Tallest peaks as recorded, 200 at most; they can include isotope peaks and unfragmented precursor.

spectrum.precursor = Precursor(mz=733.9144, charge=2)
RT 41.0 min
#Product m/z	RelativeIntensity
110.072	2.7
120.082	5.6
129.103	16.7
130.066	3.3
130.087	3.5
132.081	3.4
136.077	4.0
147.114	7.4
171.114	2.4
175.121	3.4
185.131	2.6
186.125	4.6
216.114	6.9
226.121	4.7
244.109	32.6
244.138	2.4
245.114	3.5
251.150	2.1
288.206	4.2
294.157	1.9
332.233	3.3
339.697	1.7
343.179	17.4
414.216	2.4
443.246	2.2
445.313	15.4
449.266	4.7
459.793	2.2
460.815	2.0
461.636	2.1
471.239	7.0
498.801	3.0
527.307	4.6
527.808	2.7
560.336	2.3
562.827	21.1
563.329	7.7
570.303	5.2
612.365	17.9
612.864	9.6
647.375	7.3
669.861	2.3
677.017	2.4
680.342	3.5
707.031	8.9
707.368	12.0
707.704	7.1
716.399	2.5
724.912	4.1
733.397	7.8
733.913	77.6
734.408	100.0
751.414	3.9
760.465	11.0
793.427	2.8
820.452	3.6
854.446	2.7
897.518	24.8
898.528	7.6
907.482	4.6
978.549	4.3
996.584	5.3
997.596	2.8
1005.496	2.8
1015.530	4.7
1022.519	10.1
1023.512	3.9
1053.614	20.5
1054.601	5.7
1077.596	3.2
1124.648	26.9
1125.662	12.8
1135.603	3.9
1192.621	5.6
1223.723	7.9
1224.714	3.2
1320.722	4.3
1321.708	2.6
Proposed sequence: GWVAGVHLSDLGKK (confident, 99%)
Calculated monoisotopic mass: 1465.8041 Da
Precursor error: +6.9 ppm
Intensity explained: 66%
Cleavages seen: 12 of 13
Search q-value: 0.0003
Observed mass: 1465.814 Da
Stretches of unproven order: G1-W2
Ion assignments: 733.913 = prec(2+) | 244.109 = b2 | 1124.648 = y11 | 897.518 = y8 | 562.827 = y11(2+) | 1053.614 = y10 | 612.365 = y12(2+) | 343.179 = b3 | 129.103 = y1-H2O | 445.313 = y4 | 707.368 = b7 | 760.465 = y7 | 1022.519 = b10 | 612.864 = y12(2+) M+1 | 1223.723 = y12 | 563.329 = y11(2+) M+1 | 898.528 = y8 M+1 | 147.114 = y1 | 647.375 = y6 | 471.239 = b5 | 216.114 = a2 | 1192.621 = b12 | 996.584 = y9 | 570.303 = b6 | 449.266 = y8(2+) | 186.125 = internal-GK | 527.307 = y10(2+) | 907.482 = b9 | 1320.722 = b13 | 724.912 = prec-H2O(2+) | 1135.603 = b11 | 820.452 = b8 | 130.087 = y1-NH3 | 245.114 = b2 M+1 | 332.233 = y3 | 498.801 = y9(2+) | 997.596 = y9 M+1 | 527.808 = y10(2+) M+1 | 110.072 = H immonium | 171.114 = internal-VA | 414.216 = b4 | 560.336 = y5 | 443.246 = a5 | 251.150 = internal-HL | 294.157 = internal-GVH

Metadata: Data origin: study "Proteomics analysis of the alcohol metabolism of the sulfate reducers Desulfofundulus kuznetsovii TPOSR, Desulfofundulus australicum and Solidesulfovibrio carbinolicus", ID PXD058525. Sample conditions: material: cells; genotype: wild type; treatment: electron donor: methanol; dose: 20 mM; medium: sulfate basal medium with cobalt and vitamin B12; time: mid-exponential phase. The proteins underwent trypsin digestion. How were the spectra acquired? On Orbitrap Exploris 480, using HCD.